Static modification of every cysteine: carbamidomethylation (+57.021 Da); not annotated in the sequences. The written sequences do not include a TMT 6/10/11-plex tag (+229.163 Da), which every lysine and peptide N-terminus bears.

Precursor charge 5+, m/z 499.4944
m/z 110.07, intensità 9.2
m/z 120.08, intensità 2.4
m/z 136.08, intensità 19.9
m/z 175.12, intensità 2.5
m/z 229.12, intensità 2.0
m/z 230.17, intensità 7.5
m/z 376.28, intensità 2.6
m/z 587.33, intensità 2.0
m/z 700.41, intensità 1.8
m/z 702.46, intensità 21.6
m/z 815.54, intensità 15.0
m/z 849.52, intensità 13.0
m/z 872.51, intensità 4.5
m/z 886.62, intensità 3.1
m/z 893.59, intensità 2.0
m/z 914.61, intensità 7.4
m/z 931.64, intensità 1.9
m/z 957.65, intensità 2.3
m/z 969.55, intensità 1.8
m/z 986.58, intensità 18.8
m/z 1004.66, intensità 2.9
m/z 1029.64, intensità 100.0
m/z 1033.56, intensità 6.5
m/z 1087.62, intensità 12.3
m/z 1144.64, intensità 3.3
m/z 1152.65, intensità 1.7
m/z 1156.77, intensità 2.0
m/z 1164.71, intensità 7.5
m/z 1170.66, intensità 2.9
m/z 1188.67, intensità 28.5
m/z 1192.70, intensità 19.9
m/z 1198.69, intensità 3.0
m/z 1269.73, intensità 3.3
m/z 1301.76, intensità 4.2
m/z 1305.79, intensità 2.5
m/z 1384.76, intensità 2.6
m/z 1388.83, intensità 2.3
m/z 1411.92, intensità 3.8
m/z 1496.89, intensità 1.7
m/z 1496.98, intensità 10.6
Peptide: KDLVDYITTHYKGPR
Certainty: almost certain
Modifications: only the fixed ones; Theoretical neutral mass: 2492.4360 Da; Explained intensity: 83%
Peak labels:
m/z 110.07, intensità 9.2 (Imm-H)
m/z 120.08, intensità 2.4 (unknown)
m/z 136.08, intensità 19.9 (Imm-Y)
m/z 175.12, intensità 2.5 (y1)
m/z 229.12, intensità 2.0 (int(DL))
m/z 230.17, intensità 7.5 (tag ion)
m/z 376.28, intensità 2.6 (unknown)
m/z 587.33, intensità 2.0 (unknown)
m/z 700.41, intensità 1.8 (unknown)
m/z 702.46, intensità 21.6 (b2)
m/z 815.54, intensità 15.0 (b3)
m/z 849.52, intensità 13.0 (y5)
m/z 872.51, intensità 4.5 (unknown)
m/z 886.62, intensità 3.1 (a4)
m/z 893.59, intensità 2.0 (unknown)
m/z 914.61, intensità 7.4 (b4)
m/z 931.64, intensità 1.9 (unknown)
m/z 957.65, intensità 2.3 (unknown)
m/z 969.55, intensità 1.8 (y6-NH3)
m/z 986.58, intensità 18.8 (y6)
m/z 1004.66, intensità 2.9 (unknown)
m/z 1029.64, intensità 100.0 (b5)
m/z 1033.56, intensità 6.5 (unknown)
m/z 1087.62, intensità 12.3 (y7)
m/z 1144.64, intensità 3.3 (unknown)
m/z 1152.65, intensità 1.7 (unknown)
m/z 1156.77, intensità 2.0 (unknown)
m/z 1164.71, intensità 7.5 (a6)
m/z 1170.66, intensità 2.9 (y8-H2O)
m/z 1188.67, intensità 28.5 (y8)
m/z 1192.70, intensità 19.9 (b6)
m/z 1198.69, intensità 3.0 (unknown)
m/z 1269.73, intensità 3.3 (unknown)
m/z 1301.76, intensità 4.2 (y9)
m/z 1305.79, intensità 2.5 (b7)
m/z 1384.76, intensità 2.6 (unknown)
m/z 1388.83, intensità 2.3 (b8-H2O)
m/z 1411.92, intensità 3.8 (unknown)
m/z 1496.89, intensità 1.7 (unknown)
m/z 1496.98, intensità 10.6 (unknown)

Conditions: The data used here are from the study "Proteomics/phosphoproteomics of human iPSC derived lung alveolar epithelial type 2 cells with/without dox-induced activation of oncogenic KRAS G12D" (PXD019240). Sample source (organism): Homo sapiens. The sample: strain: iPSC line with NKX2-1 GFP and SFTPC tdTomato reporters; material: iPSC-derived alveolar epithelial type 2 cells; genotype: doxycycline-inducible KRAS G12D in AAVS1; extract: whole proteome; tmt mix: doxycycline vs vehicle. Digest: trypsin. The data come from Q Exactive HF-X. Multiply charged fragments may be listed at their singly charged m/z, since the data were charge-deconvoluted.